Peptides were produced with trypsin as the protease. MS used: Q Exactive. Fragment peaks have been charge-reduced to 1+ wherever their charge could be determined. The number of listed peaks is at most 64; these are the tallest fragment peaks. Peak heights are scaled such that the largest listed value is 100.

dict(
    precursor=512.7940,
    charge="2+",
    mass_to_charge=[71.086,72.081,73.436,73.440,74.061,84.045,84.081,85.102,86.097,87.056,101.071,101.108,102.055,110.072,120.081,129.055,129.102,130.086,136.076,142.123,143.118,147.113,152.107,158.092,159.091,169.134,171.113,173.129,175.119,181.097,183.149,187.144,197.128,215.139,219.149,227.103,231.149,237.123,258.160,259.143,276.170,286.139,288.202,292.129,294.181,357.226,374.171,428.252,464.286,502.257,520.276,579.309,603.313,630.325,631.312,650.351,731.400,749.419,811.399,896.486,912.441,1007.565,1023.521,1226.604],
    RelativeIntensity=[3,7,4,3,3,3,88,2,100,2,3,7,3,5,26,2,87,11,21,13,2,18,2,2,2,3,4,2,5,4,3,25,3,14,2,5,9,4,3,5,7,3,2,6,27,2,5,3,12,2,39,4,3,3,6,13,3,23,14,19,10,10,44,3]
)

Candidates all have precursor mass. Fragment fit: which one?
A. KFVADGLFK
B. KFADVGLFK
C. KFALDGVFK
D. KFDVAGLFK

A
Matches among the b and y ions: 9 for A, 7 for B, 6 for C and 7 for D.

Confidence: secure
Annotated peaks: 86.097 = Imm-L/I, 84.081 = Imm-K-NH3, 129.102 = y1-H2O, 294.181 = y2, 120.081 = Imm-F, 749.419 = y7, 896.486 = y8, 147.113 = y1, 650.351 = y6, 464.286 = y4, 130.086 = y1-NH3, 276.170 = b2, 101.108 = a1, 72.081 = Imm-V, 259.143 = b2-NH3, 579.309 = y5, 258.160 = b2-H2O, 731.400 = b7, 286.139 = internal VAD, 357.226 = b3-H2O